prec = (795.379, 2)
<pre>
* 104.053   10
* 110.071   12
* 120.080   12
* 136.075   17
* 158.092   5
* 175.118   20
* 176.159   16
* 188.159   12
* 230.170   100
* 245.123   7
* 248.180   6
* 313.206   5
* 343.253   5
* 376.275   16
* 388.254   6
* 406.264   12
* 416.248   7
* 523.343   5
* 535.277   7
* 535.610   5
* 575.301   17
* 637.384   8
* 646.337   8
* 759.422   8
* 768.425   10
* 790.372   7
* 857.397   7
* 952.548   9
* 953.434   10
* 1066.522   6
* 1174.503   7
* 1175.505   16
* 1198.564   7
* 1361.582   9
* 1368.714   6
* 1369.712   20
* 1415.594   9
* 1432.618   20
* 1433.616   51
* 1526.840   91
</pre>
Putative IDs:
1. (+229.16)-WGMEGYIMMSR (high, 99%)
Elemental formula: C67[13C]4H109N16[15N]O18S3
Bonds covered: 6 of 10
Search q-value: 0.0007
From protein: Cathepsin L (NEMVEDRAFT_v1g190019, A7SHX1)
Location: 303-313
Precursor neutral mass: 1588.743 Da
Peak labels:
whole tag	230.170
y1	175.118
imm Y	136.075
b6	953.434
imm M	104.053
b5	790.372
y2-NH3	245.123
y10	1174.503
y7	857.397
b1	416.248
a1	388.254
b7	1066.522
y1-NH3	158.092

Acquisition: Species: Nematostella vectensis. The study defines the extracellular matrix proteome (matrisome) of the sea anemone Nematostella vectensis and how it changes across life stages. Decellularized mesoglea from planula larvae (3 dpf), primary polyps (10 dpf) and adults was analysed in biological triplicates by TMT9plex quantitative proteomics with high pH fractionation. Sample details: material: decellularized mesoglea (extracellular matrix). Digest: trypsin. Acquisition instrument: Q Exactive.